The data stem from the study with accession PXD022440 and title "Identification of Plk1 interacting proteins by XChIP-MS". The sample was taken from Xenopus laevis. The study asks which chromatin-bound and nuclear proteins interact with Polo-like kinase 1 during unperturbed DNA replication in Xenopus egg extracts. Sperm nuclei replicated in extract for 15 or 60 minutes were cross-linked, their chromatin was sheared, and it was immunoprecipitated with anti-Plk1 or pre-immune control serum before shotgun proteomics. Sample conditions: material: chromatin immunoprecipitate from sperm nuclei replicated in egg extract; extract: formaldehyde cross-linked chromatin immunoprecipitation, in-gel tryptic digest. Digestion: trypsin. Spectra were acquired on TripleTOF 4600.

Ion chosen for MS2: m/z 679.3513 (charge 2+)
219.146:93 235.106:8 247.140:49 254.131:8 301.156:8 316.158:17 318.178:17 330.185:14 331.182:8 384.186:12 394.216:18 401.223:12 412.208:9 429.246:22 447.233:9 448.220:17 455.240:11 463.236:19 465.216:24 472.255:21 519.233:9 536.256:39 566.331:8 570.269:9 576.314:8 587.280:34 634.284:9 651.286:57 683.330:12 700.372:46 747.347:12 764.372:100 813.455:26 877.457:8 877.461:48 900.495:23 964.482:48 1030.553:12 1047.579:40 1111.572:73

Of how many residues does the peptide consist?
12 residues.

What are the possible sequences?
FVFSLLDAM[Oxidation]NGK
Estimated probability: 0.99

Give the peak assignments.
764.37,y7
219.15,a2
1111.57,y10
651.29,y6
247.14,b2
964.48,y9
700.37,y7-CH4SO
536.26,y5
587.28,y6-CH4SO
813.46,y8-CH4SO
465.22,y4
472.26,y5-CH4SO
463.24,b4-H2O
394.22,b3
318.18,y3
747.35,y7-NH3
519.23,y5-NH3
877.46,y8
301.16,y3-NH3
576.31,b5-H2O

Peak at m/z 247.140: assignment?
The peak at m/z 247.140 is assigned to b2, which represents the first 2 residues (FV), charge 1+.

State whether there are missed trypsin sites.
Zero.

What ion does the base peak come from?
Peak m/z 764.372 -> y7: the last 7 residues (LDAMNGK), charge 1+.